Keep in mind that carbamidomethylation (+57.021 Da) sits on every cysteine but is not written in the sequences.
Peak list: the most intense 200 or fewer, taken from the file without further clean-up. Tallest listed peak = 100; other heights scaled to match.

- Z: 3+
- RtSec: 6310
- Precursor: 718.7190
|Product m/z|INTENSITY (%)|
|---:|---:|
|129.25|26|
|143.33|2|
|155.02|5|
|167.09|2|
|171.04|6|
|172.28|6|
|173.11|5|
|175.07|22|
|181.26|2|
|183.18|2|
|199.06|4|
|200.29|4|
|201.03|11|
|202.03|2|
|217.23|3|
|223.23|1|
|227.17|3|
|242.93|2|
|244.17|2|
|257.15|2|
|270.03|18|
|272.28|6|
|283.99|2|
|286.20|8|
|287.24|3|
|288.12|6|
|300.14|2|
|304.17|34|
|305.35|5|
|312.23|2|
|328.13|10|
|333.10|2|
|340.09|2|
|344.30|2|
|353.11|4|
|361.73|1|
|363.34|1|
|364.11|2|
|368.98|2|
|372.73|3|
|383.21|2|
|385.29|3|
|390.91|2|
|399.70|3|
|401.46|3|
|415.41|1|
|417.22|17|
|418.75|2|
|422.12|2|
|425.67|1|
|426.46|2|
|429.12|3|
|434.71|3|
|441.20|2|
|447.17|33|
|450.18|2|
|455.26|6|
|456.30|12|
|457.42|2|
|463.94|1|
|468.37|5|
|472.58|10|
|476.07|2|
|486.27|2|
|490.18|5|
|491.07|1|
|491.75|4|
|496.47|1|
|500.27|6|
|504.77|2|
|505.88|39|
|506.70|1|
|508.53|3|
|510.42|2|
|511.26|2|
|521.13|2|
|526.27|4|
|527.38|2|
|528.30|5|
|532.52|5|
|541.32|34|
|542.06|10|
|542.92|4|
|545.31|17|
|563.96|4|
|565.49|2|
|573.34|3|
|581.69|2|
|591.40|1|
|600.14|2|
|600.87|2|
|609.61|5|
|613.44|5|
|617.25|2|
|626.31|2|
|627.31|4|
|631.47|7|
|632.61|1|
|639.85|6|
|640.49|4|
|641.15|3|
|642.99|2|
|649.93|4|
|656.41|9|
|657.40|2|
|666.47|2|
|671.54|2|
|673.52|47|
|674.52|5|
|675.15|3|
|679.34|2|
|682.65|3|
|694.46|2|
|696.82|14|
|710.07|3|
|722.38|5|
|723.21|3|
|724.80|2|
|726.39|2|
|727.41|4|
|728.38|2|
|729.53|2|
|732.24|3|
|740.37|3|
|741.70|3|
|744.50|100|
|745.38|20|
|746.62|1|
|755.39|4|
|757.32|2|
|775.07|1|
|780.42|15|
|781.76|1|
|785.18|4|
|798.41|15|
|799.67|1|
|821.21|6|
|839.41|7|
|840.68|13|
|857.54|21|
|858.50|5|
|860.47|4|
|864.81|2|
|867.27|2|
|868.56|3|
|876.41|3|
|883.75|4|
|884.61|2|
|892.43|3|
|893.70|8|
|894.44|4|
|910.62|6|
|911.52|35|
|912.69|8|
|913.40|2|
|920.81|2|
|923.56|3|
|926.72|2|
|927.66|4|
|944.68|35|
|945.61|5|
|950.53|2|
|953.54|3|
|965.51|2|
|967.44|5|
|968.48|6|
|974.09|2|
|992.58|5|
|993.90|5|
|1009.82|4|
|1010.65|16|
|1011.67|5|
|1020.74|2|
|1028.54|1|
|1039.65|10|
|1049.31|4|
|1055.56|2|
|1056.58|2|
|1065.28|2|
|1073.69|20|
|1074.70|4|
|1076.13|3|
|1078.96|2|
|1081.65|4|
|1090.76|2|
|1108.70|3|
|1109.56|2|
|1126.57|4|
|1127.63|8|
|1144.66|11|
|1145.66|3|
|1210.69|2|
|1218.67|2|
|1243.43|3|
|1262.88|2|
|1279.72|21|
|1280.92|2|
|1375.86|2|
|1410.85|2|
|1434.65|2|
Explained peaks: no ion series assigned
Suggested sequence: none found
Precursor neutral mass: 2153.135 Da

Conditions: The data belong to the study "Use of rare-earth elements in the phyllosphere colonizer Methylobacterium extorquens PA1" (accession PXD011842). Species of origin: Methylorubrum extorquens PA1. Digested with trypsin. The instrument was Orbitrap Fusion, and the fragmentation method was HCD. The fragment scans are low resolution (about ±0.5 m/z).